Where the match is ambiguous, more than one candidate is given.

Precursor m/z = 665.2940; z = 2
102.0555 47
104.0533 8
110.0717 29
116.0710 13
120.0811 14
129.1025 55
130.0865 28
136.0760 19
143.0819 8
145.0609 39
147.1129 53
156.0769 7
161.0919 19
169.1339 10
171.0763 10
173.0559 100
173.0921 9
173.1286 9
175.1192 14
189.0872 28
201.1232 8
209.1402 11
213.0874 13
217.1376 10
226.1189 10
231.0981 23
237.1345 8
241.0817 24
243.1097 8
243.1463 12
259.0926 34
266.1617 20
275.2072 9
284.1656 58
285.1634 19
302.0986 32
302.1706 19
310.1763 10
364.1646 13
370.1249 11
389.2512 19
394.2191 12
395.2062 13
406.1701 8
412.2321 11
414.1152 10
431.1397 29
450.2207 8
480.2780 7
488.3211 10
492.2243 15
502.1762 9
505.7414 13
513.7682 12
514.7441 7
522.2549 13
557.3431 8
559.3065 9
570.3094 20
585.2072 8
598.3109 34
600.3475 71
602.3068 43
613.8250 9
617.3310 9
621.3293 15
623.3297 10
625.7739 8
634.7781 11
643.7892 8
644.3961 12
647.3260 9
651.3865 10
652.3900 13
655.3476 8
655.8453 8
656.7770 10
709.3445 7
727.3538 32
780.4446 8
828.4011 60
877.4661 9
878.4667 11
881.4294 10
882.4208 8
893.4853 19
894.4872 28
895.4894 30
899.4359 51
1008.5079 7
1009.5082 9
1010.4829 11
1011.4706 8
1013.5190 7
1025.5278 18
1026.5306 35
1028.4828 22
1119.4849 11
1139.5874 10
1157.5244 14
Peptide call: [Carbamyl]-EEEATEWQHK
Probability correct: 99%
PTMs: carbamylation on the N-terminus
Elemental formula: C56H80N16O22
Monoisotopic mass: 1328.5633 Da
Matched intensity: 41%
Cleavages seen: 8 of 9
Observed mass: 1328.573 Da
Order not fixed by the main ion series: Q8-H9
What each peak is: y1 (147.1129), y3 (412.2321), y4 (598.3109), y5 (727.3538), y6 (828.4011), y7 (899.4359), y7^2+ (450.2207), y8 (1028.4828), y8^2+ (514.7441), y9 (1157.5244), b1 (173.0559), b2 (302.0986), b3 (431.1397), b4 (502.1762), y1-H2O (129.1025), y1-NH3 (130.0865), y2-H2O (266.1617), y3-H2O (394.2191), y3-NH3 (395.2062), y5-H2O (709.3445), y7-H2O (881.4294), y8-H2O^2+ (505.7414), a1 (145.0609), precursor-NH3^2+ (656.7770), immonium E (102.0555), immonium H (110.0717)

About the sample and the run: Source species: Homo sapiens. Digestion enzyme: trypsin. MS2 fragmentation method: HCD.